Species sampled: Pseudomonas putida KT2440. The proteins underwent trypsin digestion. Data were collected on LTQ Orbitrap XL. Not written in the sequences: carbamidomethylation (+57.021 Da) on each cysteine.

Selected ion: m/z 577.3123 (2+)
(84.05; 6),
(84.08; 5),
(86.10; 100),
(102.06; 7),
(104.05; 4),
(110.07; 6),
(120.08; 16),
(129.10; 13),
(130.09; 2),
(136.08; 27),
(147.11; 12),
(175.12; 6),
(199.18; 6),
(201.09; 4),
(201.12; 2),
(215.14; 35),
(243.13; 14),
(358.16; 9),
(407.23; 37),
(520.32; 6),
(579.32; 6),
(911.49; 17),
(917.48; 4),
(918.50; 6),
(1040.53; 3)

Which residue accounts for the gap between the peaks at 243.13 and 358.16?
The gap amounts to 115.03; the matching residue is aspartate (D) at residue mass 115.03.

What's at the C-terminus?
Lysine (K)

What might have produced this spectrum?
LEDLYLPYK (secure, 99%)

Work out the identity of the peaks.
immonium L/I = 86.10 | y3+ = 407.23 | a2+ = 215.14 | immonium Y = 136.08 | y7+ = 911.49 | b2+ = 243.13 | y1-H2O+ = 129.10 | y1+ = 147.11 | b3+ = 358.16 | immonium E = 102.06 | immonium E-H2O = 84.05 | y4+ = 520.32 | immonium K-NH3 = 84.08 | y8+ = 1040.53 | y1-NH3+ = 130.09